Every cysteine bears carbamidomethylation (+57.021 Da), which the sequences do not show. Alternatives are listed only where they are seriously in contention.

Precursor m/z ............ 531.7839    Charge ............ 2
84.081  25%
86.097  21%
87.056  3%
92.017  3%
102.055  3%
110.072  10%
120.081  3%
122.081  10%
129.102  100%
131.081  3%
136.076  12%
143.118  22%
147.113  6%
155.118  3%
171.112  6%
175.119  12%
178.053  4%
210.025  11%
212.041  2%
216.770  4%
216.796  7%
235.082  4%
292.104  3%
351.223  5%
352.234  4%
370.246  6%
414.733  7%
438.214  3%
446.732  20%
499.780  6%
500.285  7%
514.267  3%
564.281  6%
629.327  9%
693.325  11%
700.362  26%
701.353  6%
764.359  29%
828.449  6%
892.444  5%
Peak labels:
- 175.119: y1 +R
- 564.281: y4 +LM(+15.99)E
- 693.325: y5 +E
- 764.359: y6 +A
- 446.732: y7++ +K
- 171.112: b2 +GL
- 370.246: b4 +KA
- 500.285: y4-CH4SO
- 629.327: y5-CH4SO
- 700.362: y6-CH4SO
- 414.733: y7-CH4SO++
- 438.214: y7-NH3++
- 352.234: b4-H2O
- 143.118: a2
- 84.081: imm K-NH3
- 86.097: imm L/I
- 102.055: imm E
Peptide: GLKAELM(+15.99)ER (99%)
Mods: oxidation on M7; Elemental formula: C44H79N13O15S; Theoretical neutral mass: 1061.5539 Da; Error: -0.6 ppm; Intensity explained: 50%; Backbone bonds with an ion: 5 of 8; Order not shown by the fragments: G1-L2, L6-E8

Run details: The material is from Homo sapiens. The enzyme used for digestion was trypsin.